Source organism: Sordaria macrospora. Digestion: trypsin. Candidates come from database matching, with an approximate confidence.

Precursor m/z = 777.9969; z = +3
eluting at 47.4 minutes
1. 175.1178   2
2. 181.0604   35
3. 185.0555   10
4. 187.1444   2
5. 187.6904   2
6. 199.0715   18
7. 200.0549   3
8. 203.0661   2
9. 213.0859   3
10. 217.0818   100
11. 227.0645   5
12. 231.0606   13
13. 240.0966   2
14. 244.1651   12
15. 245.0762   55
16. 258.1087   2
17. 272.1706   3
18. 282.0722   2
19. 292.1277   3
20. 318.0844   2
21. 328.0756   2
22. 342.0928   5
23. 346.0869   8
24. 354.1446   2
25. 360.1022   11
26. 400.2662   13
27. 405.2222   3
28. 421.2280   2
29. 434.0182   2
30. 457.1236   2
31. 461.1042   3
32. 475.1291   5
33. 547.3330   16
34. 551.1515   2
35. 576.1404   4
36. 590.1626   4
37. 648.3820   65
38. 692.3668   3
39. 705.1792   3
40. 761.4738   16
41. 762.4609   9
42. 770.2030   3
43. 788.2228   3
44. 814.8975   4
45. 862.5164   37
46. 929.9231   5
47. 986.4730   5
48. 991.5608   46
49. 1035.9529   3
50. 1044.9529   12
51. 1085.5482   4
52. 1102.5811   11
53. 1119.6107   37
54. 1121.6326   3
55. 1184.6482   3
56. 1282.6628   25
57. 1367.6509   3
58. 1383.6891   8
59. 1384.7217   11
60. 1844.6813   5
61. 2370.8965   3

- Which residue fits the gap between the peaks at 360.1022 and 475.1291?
  The distance between the peaks is 115.0269, which fits the residue mass of aspartate (D), 115.0269.

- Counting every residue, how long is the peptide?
  Its length is 19 residues.

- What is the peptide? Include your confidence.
  DEDDDDDETYQETITFRPK
Posterior probability: 0.99

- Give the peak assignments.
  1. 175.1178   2 [n/a]
2. 181.0604   35 [n/a]
3. 185.0555   10 [n/a]
4. 187.1444   2 [n/a]
5. 187.6904   2 [n/a]
6. 199.0715   18 [n/a]
7. 200.0549   3 [n/a]
8. 203.0661   2 [internal DD-CO]
9. 213.0859   3 [n/a]
10. 217.0818   100 [a2]
11. 227.0645   5 [b2-H2O]
12. 231.0606   13 [internal DD]
13. 240.0966   2 [internal QE-H2O]
14. 244.1651   12 [y2]
15. 245.0762   55 [b2]
16. 258.1087   2 [internal QE]
17. 272.1706   3 [n/a]
18. 282.0722   2 [n/a]
19. 292.1277   3 [internal YQ]
20. 318.0844   2 [n/a]
21. 328.0756   2 [n/a]
22. 342.0928   5 [b3-H2O]
23. 346.0869   8 [internal DDD]
24. 354.1446   2 [n/a]
25. 360.1022   11 [b3]
26. 400.2662   13 [y3]
27. 405.2222   3 [internal TFR]
28. 421.2280   2 [n/a]
29. 434.0182   2 [n/a]
30. 457.1236   2 [b4-H2O]
31. 461.1042   3 [n/a]
32. 475.1291   5 [b4]
33. 547.3330   16 [y4]
34. 551.1515   2 [n/a]
35. 576.1404   4 [n/a]
36. 590.1626   4 [b5]
37. 648.3820   65 [y5]
38. 692.3668   3 [y11 2+]
39. 705.1792   3 [b6]
40. 761.4738   16 [y6]
41. 762.4609   9 [n/a]
42. 770.2030   3 [n/a]
43. 788.2228   3 [n/a]
44. 814.8975   4 [n/a]
45. 862.5164   37 [y7]
46. 929.9231   5 [n/a]
47. 986.4730   5 [n/a]
48. 991.5608   46 [y8]
49. 1035.9529   3 [y17-NH3 2+]
50. 1044.9529   12 [n/a]
51. 1085.5482   4 [n/a]
52. 1102.5811   11 [y9-NH3]
53. 1119.6107   37 [y9]
54. 1121.6326   3 [n/a]
55. 1184.6482   3 [n/a]
56. 1282.6628   25 [y10]
57. 1367.6509   3 [n/a]
58. 1383.6891   8 [n/a]
59. 1384.7217   11 [n/a]
60. 1844.6813   5 [n/a]
61. 2370.8965   3 [n/a]